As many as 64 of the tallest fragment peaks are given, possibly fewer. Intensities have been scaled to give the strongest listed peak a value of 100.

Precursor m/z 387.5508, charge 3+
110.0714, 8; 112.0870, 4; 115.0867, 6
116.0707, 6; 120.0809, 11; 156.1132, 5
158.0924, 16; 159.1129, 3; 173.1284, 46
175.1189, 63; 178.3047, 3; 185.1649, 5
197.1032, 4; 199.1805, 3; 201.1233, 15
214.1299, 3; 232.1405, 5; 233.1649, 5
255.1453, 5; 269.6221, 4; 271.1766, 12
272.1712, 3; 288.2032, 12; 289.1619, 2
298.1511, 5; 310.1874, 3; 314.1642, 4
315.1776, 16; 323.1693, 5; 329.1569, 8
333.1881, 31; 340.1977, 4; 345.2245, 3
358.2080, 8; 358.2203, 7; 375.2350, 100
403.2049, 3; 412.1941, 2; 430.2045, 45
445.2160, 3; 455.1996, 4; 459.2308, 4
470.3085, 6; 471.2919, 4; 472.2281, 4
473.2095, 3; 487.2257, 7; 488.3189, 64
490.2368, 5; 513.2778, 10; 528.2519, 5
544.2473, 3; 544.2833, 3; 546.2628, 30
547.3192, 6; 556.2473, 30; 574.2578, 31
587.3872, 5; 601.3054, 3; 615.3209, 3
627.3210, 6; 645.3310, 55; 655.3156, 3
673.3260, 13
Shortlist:
1. TGRDGSVISIR	99%
Theoretical neutral mass: 1159.6309 Da; Intensity explained: 76%; Cleavages seen: 8 of 10; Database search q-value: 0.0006; Order not fixed by the main ion series: T1-R3
Peak identities: imm(R-NH3) = 112.0870; b3++ = 158.0924; int. IS-CO = 173.1284; y1 = 175.1189; int. IS = 201.1233; int. GR = 214.1299; y2-NH3 = 271.1766; y2 = 288.2032; b3-NH3 = 298.1511; b3 = 315.1776; int. GRD = 329.1569; y3-NH3 = 358.2080; y3 = 375.2350; b4-H2O = 412.1941; b4 = 430.2045; a5 = 459.2308; y4-H2O = 470.3085; y4-NH3 = 471.2919; b5 = 487.2257; y4 = 488.3189; a6 = 546.2628; b6-H2O = 556.2473; b6 = 574.2578; y5 = 587.3872; a7 = 645.3310; b7-H2O = 655.3156; b7 = 673.3260

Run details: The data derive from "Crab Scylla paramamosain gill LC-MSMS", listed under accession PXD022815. The sample under study is from Scylla paramamosain. The proteins underwent trypsin digestion. Tandem mass spectra were obtained on Orbitrap Fusion Lumos by means of HCD fragmentation.